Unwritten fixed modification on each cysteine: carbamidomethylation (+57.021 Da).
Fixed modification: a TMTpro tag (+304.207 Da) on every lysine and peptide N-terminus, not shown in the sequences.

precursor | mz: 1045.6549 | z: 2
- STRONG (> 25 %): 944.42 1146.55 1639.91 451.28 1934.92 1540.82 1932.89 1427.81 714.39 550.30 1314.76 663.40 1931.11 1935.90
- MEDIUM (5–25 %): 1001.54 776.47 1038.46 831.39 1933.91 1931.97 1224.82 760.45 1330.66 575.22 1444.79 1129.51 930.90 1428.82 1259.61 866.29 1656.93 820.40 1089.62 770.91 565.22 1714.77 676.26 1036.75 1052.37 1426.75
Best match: EKGDYILIVK (99%)
Modified residues: only the fixed ones
Chemical formula: C79[13C]21H167N15[15N]6O25
Precursor mass error: -0.8 ppm
Intensity explained: 47%
Cleavages seen: 7 of 9
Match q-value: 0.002
Observed mass: 2089.295 Da
Order not shown by the fragments: G3-D4, Y5-I6
Annotation: 1639.91 (b(9)), 451.28 (y(1)), 1540.82 (b(8)), 1427.81 (b(7)), 714.39 (b(7) 2+), 550.30 (y(2)), 1314.76 (b(6)), 663.40 (y(3)), 776.47 (y(4)), 1038.46 (b(4)), 1224.82 (y(8)), 1428.82 (b(7) isotope), 866.29 (b(2)), 1656.93 (y(9)), 770.91 (b(8) 2+), 1036.75 (precursor-H2O 2+)

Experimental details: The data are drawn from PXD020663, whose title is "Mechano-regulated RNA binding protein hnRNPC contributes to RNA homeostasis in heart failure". Derived from Homo sapiens. Proteins were digested with trypsin. Fragmentation by CID; spectra measured on Orbitrap Fusion Lumos. MS2 resolution: low (0.5 m/z tolerance).